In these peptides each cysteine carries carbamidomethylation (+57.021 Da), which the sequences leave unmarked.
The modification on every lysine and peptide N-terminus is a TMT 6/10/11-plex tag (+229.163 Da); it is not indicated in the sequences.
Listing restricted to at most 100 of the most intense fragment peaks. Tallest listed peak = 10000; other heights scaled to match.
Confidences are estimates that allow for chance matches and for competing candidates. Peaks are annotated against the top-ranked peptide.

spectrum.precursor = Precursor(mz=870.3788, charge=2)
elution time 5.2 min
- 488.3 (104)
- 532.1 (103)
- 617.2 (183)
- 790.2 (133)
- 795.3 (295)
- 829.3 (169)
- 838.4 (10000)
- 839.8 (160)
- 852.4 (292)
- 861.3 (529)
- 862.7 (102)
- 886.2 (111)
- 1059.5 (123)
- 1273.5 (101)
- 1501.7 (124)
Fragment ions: 532.1 (y4); 488.3 (b2 +EE); 617.2 (b3 +E); 861.3 (p-H2O^2+)
Rank 1: EEEM[Oxidation]GEEEEVER
Confidence in the match: fairly high, 90%
Mods: oxidation on M4
Intensity explained: 7%
Cleavages seen: 3 of 11
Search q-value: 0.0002
Measured neutral mass: 1738.743 Da
Stretches of unproven order: E1-E2, M4-E8, E9-R12

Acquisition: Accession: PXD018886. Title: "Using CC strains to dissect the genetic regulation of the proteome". Material from Mus musculus was analysed. Liver proteomes from male and female mice of 58 Collaborative Cross inbred strains were profiled to study genetic and sex regulation of protein abundance and map protein QTLs. Samples were multiplexed in twelve TMT11plex sets with a pooled reference channel, each fractionated before LC-MS/MS. Experimental condition: material: liver; strain: Collaborative Cross inbred strains (mixed); mixed: 10 Collaborative Cross mice of both sexes plus pooled reference channel. Digestion enzyme: trypsin. Run on Orbitrap Fusion Lumos, fragmented with CID. Fragment masses are of low resolution, good to about 0.5 m/z.